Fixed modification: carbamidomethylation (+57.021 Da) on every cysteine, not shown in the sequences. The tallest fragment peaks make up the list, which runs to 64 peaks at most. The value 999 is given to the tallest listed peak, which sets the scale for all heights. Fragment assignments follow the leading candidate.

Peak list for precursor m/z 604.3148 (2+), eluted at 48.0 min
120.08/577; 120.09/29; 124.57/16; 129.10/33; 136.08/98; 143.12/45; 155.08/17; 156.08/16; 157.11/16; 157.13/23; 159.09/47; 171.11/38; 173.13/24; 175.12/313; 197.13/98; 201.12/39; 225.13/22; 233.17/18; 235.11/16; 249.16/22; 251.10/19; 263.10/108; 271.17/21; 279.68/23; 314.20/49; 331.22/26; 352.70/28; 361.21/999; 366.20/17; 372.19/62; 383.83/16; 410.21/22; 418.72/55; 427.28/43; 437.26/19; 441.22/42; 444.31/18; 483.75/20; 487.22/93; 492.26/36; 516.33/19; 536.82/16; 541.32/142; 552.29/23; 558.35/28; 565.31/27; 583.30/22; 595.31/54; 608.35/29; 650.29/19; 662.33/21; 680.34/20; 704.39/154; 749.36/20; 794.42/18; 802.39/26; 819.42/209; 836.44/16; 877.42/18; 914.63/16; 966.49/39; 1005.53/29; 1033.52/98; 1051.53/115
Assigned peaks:
175.12	y1+
331.22	y2+
444.31	y3+
558.35	y4+
279.68	y4++
361.21	y5++
836.44	y6+
418.72	y6++
492.26	y7++
225.13	b2+
372.19	b3+
487.22	b4+
650.29	b5+
877.42	b7+
1033.52	b8+
157.11	y1-H2O+
314.20	y2-NH3+
427.28	y3-NH3+
541.32	y4-NH3+
271.17	y4-NH3++
704.39	y5-NH3+
352.70	y5-NH3++
819.42	y6-NH3+
410.21	y6-NH3++
966.49	y7-NH3+
483.75	y7-NH3++
197.13	a2+
1005.53	a8+
595.31	precursor-H2O++
235.11	int FD-CO
263.10	int FD
120.08	F immonium
136.08	Y immonium
Peptide candidates:
1. (-18.01)-ELFDYNLRR, fair, 75%
Neutral mass: 1206.615 Da

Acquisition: Protein cleavage by trypsin. The spectra come from Orbitrap Exploris 480, and fragmentation was by HCD.